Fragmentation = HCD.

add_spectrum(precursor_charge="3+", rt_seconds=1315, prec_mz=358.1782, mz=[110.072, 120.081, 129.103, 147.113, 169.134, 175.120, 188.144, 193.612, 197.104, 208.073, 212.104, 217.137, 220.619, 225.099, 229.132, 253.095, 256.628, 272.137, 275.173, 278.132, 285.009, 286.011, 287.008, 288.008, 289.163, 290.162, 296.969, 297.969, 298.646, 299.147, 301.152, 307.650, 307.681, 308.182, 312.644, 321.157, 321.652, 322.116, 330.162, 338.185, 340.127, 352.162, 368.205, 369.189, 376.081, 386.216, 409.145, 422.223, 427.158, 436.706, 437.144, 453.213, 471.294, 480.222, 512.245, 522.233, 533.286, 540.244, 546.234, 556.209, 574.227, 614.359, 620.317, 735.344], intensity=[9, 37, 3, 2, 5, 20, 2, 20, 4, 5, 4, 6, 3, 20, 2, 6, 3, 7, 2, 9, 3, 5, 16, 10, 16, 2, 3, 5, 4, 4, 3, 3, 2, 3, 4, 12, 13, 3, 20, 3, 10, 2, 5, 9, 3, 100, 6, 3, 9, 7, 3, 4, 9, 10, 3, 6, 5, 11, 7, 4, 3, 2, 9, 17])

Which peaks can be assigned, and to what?
386.22 y3
120.08 F immonium
175.12 y1
225.10 internal SH
193.61 y3^2
735.34 y6
289.16 y2
540.24 b5
480.22 y8^2
340.13 internal SHD
620.32 y5
369.19 y3-NH3
110.07 H immonium
427.16 internal SHDS
272.14 y2-NH3
436.71 y7^2
522.23 b5-H2O
253.10 internal HD
368.21 y3-H2O
533.29 y4
453.21 b4
212.10 internal PN
197.10 internal SH-CO
322.12 internal SHD-H2O
512.25 a5
338.19 b3

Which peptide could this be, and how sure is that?
ISHDSFPNR
Confidence: confident, 99%

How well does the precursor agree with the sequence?
The theoretical m/z is 358.1772, which gives an error of +2.8 ppm.

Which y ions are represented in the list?
y1, y2, y3, y4, y5, y6, y7 and y8.

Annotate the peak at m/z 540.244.
The signal at m/z 540.244 is annotated b5: the first 5 residues (ISHDS), charge 1+.

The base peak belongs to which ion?
The annotation at m/z 386.216 is y3, which stands for the last 3 residues (PNR), charge 1+.